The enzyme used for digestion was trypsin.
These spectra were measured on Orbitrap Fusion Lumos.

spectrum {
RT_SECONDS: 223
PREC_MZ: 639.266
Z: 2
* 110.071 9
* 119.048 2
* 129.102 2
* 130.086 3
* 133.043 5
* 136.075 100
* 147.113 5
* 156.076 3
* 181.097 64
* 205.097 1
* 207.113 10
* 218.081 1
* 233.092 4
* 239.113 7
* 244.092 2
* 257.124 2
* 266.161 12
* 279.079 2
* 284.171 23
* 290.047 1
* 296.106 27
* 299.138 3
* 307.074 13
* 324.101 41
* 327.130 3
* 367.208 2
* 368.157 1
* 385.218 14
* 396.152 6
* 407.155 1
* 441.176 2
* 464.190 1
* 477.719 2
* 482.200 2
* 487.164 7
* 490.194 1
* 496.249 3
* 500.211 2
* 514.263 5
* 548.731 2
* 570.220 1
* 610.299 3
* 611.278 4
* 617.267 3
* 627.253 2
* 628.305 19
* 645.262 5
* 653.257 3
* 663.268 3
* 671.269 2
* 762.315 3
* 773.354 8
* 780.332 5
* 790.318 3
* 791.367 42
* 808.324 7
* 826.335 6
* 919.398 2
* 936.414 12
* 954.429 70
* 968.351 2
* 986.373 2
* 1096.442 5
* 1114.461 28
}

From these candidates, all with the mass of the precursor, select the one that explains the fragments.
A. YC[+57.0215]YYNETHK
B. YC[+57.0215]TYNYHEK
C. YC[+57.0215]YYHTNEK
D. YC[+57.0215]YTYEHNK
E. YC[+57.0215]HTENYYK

A, peptide YC[+57.0215]YYNETHK.

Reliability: 0.99
Interpreted peaks: 110.071 -> imm H | 129.102 -> y(1)-H2O | 130.086 -> y(1)-NH3 | 133.043 -> imm C(cam) | 136.075 -> imm Y | 147.113 -> y(1) | 239.113 -> TH internal | 244.092 -> NE internal | 266.161 -> y(2)-H2O | 284.171 -> y(2) | 296.106 -> a(2) | 324.101 -> b(2) | 367.208 -> y(3)-H2O | 368.157 -> ETH internal | 385.218 -> y(3) | 407.155 -> YNE internal | 441.176 -> YYN internal | 477.719 -> y(7)(2+) | 482.200 -> NETH internal | 487.164 -> b(3) | 496.249 -> y(4)-H2O | 514.263 -> y(4) | 548.731 -> y(8)-H2O(2+) | 570.220 -> YYNE internal | 610.299 -> y(5)-H2O | 611.278 -> y(5)-NH3 | 628.305 -> y(5) | 773.354 -> y(6)-H2O | 791.367 -> y(6) | 936.414 -> y(7)-H2O | 954.429 -> y(7) | 1096.442 -> y(8)-H2O | 1114.461 -> y(8)